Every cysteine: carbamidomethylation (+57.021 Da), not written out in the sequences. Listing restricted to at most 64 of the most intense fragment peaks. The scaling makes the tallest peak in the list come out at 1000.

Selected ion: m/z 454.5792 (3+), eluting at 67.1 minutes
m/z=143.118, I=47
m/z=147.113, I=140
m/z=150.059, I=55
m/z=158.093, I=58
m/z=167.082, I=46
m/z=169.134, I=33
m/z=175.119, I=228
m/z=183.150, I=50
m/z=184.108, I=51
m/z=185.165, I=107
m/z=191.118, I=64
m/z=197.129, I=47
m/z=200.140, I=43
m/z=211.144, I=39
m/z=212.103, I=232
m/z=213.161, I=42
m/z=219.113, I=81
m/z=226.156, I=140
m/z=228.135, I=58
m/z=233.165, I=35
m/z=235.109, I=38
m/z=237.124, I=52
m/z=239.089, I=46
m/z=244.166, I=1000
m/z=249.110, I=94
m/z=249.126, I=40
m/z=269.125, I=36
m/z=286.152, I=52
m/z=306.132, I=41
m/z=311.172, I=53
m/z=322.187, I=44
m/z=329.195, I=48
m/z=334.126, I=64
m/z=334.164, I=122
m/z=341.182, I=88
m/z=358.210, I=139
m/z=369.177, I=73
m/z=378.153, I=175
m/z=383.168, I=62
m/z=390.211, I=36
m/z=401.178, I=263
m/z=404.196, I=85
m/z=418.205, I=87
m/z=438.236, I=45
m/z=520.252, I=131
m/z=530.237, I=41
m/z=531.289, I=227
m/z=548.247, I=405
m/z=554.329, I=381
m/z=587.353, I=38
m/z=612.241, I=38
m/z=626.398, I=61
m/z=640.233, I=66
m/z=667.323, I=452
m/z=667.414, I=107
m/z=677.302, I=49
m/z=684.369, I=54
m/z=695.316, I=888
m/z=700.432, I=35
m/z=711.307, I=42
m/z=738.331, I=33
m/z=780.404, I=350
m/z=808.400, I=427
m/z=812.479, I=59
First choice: ERDFFIVPNPK, 0.99
PTMs: none
Calculated mass: 1360.7139 Da
Share of listed intensity explained: 70%
Bond coverage: 9 of 10
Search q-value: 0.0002
Protein's organism: Chlamydomonas reinhardtii
Order not fixed by the main ion series: E1-R2
Fragment ions:
244.166 → y2
695.316 → b5
667.323 → a5
808.400 → b6
548.247 → b4
554.329 → y5
780.404 → a6
401.178 → b3
212.103 → PN internal
226.156 → y2-H2O
147.113 → y1
358.210 → y3
520.252 → a4
185.165 → IV-CO internal
667.414 → y6
341.182 → y3-NH3
383.168 → b3-H2O
228.135 → y4^2
311.172 → VPN internal
286.152 → b2
184.108 → PN-CO internal
677.302 → b5-H2O
197.129 → VP internal
438.236 → y4-NH3
213.161 → IV internal
530.237 → b4-H2O
269.125 → b2-NH3
169.134 → VP-CO internal

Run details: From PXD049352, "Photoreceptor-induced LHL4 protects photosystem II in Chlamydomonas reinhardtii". Origin (species): Chlamydomonas reinhardtii. For digestion, trypsin was used. Instrument = Orbitrap Exploris 480.